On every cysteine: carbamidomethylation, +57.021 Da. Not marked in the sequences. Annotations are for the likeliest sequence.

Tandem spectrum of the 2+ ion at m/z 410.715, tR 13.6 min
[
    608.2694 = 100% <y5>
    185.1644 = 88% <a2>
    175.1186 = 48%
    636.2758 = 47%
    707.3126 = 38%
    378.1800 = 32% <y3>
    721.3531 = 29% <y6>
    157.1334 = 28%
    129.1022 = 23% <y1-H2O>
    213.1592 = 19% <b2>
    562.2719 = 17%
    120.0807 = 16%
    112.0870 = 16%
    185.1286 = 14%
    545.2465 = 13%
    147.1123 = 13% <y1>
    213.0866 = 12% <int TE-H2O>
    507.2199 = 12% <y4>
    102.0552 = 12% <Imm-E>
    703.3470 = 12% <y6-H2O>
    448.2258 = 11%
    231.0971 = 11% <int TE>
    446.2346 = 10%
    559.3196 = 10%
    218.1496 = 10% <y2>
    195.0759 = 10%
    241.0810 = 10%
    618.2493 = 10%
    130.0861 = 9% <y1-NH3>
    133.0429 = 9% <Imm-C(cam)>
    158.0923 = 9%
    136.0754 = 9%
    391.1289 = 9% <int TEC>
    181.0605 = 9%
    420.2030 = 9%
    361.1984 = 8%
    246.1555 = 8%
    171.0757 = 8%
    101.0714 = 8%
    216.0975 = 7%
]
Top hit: VLTECAK
Assignment confidence: near certain
Other candidates: -
Modifications: only the fixed ones; Chemical formula: C34H61N9O12S; Calculated monoisotopic mass: 819.4160 Da; Matched intensity: 52%; Cleavages seen: 6 of 6; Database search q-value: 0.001; Protein: Uncharacterized protein (AXG93_209s1180, A0A176VHK3); Species: Marchantia polymorpha; Stretches of unproven order: none

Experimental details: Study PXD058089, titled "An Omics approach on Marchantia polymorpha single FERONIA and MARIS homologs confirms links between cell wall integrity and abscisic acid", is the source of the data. Species of origin: Marchantia polymorpha. Sample conditions: run type: fraction series; material: thallus with rhizoids; pooled conditions: Tak-1, Tak-2, Mpfer-1, Mpmri-1; extract: strong cation exchange fractionation; fraction: SCX fraction 5. Digest: trypsin. The instrument in this experiment was Q Exactive Plus; ions were fragmented by HCD.